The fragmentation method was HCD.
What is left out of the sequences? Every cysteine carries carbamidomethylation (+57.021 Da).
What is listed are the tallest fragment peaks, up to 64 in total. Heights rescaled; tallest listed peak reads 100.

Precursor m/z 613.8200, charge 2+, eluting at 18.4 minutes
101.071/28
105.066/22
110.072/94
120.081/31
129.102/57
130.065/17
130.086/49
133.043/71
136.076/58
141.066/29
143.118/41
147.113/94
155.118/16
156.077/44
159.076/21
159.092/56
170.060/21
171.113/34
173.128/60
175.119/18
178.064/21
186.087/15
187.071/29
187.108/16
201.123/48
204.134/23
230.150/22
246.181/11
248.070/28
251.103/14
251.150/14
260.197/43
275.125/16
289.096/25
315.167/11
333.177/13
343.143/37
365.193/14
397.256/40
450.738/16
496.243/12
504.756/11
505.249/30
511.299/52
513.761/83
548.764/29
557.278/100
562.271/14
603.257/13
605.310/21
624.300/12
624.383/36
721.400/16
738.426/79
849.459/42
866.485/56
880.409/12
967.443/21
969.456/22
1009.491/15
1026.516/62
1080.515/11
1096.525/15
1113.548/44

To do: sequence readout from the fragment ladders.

Charge 2+ and m/z 613.8200 put the neutral mass of the precursor at 1225.625 Da.

Stepping through the y ions from the C-terminus, beginning from water plus a proton (19.018):
y1 147.113: +128.095 = K
y2 260.197: +113.084 = L/I
y3 397.256: +137.059 = H
y4 511.299: +114.043 = N
y5 624.383: +113.084 = L/I
y6 738.426: +114.043 = N
y7 866.485: +128.059 = Q
y8 1026.516: +160.031 = C(+57.02)
y9 1113.548: +87.032 = S
Beyond the last y ion, up to the whole peptide (MH+): 113.08 = L/I

b ions: N-terminus first, starting mass one proton (1.007):
b2 201.123: +200.116 = tentatively L/I + S, or T + V, order unknown
b? 603.257: +402.134 = an unassigned stretch
b? 967.443: +364.186 = an unassigned stretch
Last b ion to whole peptide (MH+, less water): 241.18 = tentatively K + L/I, order unknown

The peptide that matches is LSCQNLNHLK, with a calculated mass of 1225.624 Da. The ladders do not distinguish L from I.

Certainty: firm, 99%
Ion assignments: 101.071 (immonium Q), 110.072 (immonium H), 129.102 (y1-H2O), 130.086 (y1-NH3), 133.043 (immonium C(cam)), 147.113 (y1), 173.128 (a2), 201.123 (b2), 248.070 (SC internal), 251.150 (HL internal), 260.197 (y2), 289.096 (CQ internal), 343.143 (b3-H2O), 365.193 (LNH internal), 397.256 (y3), 505.249 (y8-NH3++), 511.299 (y4), 513.761 (y8++), 548.764 (y9-NH3++), 557.278 (y9++), 603.257 (b5), 605.310 (precursor-NH3++), 624.383 (y5), 721.400 (y6-NH3), 738.426 (y6), 849.459 (y7-NH3), 866.485 (y7), 967.443 (b8), 1009.491 (y8-NH3), 1026.516 (y8), 1096.525 (y9-NH3), 1113.548 (y9)